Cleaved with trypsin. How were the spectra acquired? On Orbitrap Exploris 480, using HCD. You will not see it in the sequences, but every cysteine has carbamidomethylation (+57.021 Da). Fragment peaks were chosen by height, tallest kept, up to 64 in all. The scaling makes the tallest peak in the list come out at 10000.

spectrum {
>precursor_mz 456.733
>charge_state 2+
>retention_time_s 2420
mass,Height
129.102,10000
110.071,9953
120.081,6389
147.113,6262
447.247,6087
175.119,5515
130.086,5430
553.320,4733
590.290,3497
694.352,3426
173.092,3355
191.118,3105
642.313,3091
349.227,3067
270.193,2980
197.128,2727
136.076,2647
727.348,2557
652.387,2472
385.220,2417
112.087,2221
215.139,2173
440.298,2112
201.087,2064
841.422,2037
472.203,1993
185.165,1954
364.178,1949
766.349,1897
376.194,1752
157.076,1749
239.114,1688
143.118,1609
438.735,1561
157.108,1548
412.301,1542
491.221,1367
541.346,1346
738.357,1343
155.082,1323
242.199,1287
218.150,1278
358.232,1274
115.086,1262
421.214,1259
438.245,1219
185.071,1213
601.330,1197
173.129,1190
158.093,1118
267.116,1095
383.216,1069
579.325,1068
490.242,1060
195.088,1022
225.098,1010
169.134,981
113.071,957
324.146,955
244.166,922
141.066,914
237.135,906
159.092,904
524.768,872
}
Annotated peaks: 147.113 -> y_1 +K, 579.325 -> y_4 +RFE, 694.352 -> y_5 +D, 841.422 -> y_6 +F, 421.214 -> y_6 2+, 490.242 -> b_4, 766.349 -> b_6 +FE, 129.102 -> y_1-H2O, 130.086 -> y_1-NH3, 191.118 -> a_2, 738.357 -> a_6, 112.087 -> imm(R-NH3), 120.081 -> imm(F)
What it could be:
* AFDRFEK - 98%
Elemental formula: C42H61N11O12; Calculated mass: 911.4501 Da; Cleavages seen: 5 of 6; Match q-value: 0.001; Observed mass: 911.451 Da; Order not fixed by the main ion series: F5-E6